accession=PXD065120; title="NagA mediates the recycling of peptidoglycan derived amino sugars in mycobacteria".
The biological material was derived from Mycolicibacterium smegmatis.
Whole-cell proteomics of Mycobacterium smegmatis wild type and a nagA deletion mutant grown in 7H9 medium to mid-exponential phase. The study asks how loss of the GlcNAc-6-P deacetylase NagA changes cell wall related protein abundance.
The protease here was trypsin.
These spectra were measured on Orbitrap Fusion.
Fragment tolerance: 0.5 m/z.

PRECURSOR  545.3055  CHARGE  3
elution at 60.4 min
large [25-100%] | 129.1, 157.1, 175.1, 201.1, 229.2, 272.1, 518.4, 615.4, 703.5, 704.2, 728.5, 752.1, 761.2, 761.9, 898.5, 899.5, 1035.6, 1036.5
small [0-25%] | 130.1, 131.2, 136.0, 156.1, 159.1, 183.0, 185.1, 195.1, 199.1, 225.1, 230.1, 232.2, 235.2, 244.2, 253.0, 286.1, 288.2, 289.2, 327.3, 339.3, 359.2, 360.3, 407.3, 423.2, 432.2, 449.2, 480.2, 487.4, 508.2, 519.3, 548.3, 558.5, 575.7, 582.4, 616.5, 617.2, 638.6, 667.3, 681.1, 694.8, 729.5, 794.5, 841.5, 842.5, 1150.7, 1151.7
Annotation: y1 (175.1); a2 (201.1); b2 (229.2); y4²⁺ (244.2); b3 (286.1); y2 (288.2); y3 (359.2); y4 (487.4); y9²⁺ (518.4); y10²⁺ (575.7); y5 (615.4); b12²⁺ (638.6); y13²⁺ (703.5); y6 (728.5); y6 isotope (729.5); y14-H2O²⁺ (752.1); y14²⁺ (761.2); y7 (841.5); y7 isotope (842.5); y8 (898.5); y8 isotope (899.5); y9 (1035.6); y9 isotope (1036.5); y10 (1150.7); y10 isotope (1151.7)
Peptide: IDGVVDHGLLQQAIR (confident, 99%)
Modifications: none; Elemental formula: C71H120N22O22; Cleavages seen: 13 of 14; Observed mass: 1632.895 Da